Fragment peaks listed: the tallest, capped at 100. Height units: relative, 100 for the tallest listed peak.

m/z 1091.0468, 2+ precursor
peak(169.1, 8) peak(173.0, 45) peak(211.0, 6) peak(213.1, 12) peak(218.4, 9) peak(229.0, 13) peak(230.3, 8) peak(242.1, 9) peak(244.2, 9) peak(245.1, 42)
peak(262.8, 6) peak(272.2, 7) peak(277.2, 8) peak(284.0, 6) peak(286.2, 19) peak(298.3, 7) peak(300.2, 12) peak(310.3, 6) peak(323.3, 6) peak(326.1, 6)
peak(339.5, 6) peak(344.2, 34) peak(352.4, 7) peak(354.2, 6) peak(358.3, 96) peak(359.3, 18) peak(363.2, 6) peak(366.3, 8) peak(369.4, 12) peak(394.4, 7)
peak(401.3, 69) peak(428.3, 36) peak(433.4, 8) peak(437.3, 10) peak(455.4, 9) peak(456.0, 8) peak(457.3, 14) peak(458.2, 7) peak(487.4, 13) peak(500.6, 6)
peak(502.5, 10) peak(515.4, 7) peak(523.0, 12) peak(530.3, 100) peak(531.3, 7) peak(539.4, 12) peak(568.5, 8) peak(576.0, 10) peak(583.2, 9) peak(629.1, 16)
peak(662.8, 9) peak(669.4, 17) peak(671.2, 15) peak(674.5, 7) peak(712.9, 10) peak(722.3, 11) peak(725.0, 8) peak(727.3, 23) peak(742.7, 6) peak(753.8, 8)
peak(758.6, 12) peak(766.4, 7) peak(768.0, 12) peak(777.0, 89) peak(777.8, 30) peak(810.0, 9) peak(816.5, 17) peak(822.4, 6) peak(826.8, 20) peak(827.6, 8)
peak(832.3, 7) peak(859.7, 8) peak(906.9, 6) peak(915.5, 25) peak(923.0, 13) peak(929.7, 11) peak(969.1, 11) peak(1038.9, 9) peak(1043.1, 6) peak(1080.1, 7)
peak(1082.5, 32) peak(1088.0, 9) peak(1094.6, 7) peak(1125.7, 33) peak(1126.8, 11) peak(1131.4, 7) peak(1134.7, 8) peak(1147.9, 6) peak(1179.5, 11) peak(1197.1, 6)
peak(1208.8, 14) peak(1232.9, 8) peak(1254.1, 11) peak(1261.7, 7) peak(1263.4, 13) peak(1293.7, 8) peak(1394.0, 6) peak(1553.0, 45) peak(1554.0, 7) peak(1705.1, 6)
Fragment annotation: 218.4 y2 +AK, 669.4 y7, 816.5 y8 +F, 929.7 y9 +I, 1125.7 y11 +PV, 671.2 y14^2+ +SGA, 1553.0 y16 +PD, 777.0 y16^2+, 826.8 y17^2+ +V, 173.0 b1 +(carb)-E, 286.2 b2 +L, 401.3 b3 +D, 530.3 b4 +E, 300.2 y3-NH3, 768.0 y16-H2O^2+, 1082.5 parent-H2O^2+, 531.3 b4 M+1, 1126.8 y11 M+1, 1554.0 y16 M+1
Match: (carb)-ELDEVPDSGAPVIFSAHGVAK
Reliability: strong
Backbone bonds with an ion: 11 of 20; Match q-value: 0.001; From protein: 4-hydroxy-3-methylbut-2-enyl diphosphate reductase (ispH, A0A1P8QTY5); Location: 85-105; Protein's organism: Methylorubrum extorquens; Observed mass: 2180.079 Da; Order taken from the database: P6-D7, S8-A10, P11-V12, S15-V19, A20-K21

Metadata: Sample source (organism): Methylorubrum extorquens PA1. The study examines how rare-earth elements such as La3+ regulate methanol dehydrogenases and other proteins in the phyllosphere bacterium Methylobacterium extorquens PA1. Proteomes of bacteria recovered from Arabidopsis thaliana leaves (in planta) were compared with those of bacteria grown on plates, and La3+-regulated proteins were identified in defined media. The sample: strain: PA1; material: bacterial cells. The enzyme used for digestion was trypsin. Fragmentation: HCD; instrument: Orbitrap Fusion. The fragment scans are low resolution (about ±0.5 m/z).